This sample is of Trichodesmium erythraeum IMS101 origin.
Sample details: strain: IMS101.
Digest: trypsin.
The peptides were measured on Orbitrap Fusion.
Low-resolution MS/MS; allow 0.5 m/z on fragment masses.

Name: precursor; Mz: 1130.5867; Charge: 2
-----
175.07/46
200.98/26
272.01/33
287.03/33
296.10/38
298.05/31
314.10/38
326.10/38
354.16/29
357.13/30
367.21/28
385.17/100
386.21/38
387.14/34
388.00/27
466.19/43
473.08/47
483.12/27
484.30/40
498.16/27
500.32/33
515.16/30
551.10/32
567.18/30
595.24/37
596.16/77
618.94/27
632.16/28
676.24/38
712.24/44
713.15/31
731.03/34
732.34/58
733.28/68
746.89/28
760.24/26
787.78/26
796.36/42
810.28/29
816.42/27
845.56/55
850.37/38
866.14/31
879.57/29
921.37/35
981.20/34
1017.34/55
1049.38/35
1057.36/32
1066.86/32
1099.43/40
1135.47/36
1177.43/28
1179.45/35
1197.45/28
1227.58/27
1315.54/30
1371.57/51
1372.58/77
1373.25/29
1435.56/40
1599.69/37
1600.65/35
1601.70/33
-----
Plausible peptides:
- LSLAIVDIGHQTTDFLM[Oxidation]VDR - 0.90
Modifications: oxidation on M17 | Calculated monoisotopic mass: 2259.1569 Da | Precursor error: +0.9 ppm | Intensity explained: 20% | Bond coverage: 8 of 19 | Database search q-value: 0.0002 | Organism: Trichodesmium erythraeum | Measured neutral mass: 2259.159 Da | Stretches of unproven order: L1-S2, V6-D7, G9-D14, F15-D19
Peak assignments: y1 (175.07), b2 (200.98), b3-H2O (296.10), b3 (314.10), a4 (357.13), b4-H2O (367.21), b4 (385.17), b5 (498.16), y5-NH3 (632.16), b7 (712.24), y6 (796.36), y12 (1435.56)